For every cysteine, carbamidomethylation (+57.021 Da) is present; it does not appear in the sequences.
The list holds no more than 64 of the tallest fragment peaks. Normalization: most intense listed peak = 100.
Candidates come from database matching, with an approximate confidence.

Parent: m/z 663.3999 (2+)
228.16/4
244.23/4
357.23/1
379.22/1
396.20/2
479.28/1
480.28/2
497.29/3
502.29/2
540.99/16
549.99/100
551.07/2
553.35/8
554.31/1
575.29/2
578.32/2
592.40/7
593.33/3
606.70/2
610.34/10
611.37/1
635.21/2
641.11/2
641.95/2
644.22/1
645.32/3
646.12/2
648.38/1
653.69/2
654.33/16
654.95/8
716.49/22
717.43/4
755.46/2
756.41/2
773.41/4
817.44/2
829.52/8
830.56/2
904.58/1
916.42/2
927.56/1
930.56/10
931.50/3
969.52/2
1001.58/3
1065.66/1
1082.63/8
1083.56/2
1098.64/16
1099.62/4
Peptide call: LNPATIYPVLPK, 0.99
PTMs: none | Chemical formula: C64H104N14O16 | Calculated monoisotopic mass: 1324.7755 Da | Precursor error: +7.4 ppm | Share of listed intensity explained: 85% | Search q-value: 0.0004 | Peptide ends: one end was not made by the enzyme
Identified fragments:
* 228.16 = b2
* 244.23 = y2
* 357.23 = y3
* 396.20 = b4
* 480.28 = b5-NH3
* 497.29 = b5
* 540.99 = y10-H2O(2+)
* 549.99 = y10(2+)
* 553.35 = y5
* 554.31 = y5 13C
* 592.40 = b6-H2O
* 610.34 = b6
* 611.37 = b6 13C
* 654.33 = prec-H2O(2+)
* 716.49 = y6
* 717.43 = y6 13C
* 773.41 = b7
* 829.52 = y7
* 830.56 = y7 13C
* 930.56 = y8
* 931.50 = y8 13C
* 969.52 = b9
* 1001.58 = y9
* 1082.63 = b10
* 1083.56 = b10 13C
* 1098.64 = y10
* 1099.62 = y10 13C

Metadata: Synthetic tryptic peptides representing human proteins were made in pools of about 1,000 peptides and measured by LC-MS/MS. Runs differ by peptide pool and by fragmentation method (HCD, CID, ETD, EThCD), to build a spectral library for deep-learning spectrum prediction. Sample details: run type: standard; material: synthetic tryptic peptide pool. Fragmentation: CID; instrument: Orbitrap Fusion ETD. Low-resolution MS/MS; allow 0.5 m/z on fragment masses. The sample consists of synthetic peptides.